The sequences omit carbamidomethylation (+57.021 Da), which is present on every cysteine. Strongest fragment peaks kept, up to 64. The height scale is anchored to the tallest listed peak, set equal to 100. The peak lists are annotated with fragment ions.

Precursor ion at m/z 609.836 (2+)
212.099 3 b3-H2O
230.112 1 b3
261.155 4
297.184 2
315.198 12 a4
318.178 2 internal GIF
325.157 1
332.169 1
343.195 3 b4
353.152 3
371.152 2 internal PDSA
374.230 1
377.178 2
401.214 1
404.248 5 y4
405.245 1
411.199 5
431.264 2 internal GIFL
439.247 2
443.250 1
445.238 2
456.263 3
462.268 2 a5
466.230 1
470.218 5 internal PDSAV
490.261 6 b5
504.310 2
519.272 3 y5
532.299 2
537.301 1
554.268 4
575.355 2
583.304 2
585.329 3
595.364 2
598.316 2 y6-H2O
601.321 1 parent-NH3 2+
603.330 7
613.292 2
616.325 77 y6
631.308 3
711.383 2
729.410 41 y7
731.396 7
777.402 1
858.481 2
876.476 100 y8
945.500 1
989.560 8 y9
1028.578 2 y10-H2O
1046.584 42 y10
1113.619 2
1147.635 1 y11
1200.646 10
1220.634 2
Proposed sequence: ATGIFLPDSAVK [confident, 99%]
Modifications: none
Formula: C56H91N13O17
Monoisotopic mass: 1217.6656 Da
Matched intensity: 78%
Bonds covered: 8 of 11
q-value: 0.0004
Species: Periconia digitata
Cleavage: one end was not made by the enzyme
Residues whose order the peaks leave open: S9-K12

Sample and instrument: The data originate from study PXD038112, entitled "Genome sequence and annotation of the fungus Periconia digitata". Sample source (organism): Periconia digitata. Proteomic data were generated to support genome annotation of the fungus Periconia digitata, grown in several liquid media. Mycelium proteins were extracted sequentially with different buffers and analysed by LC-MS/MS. Proteolysis was carried out with trypsin. Spectra were acquired on timsTOF Pro.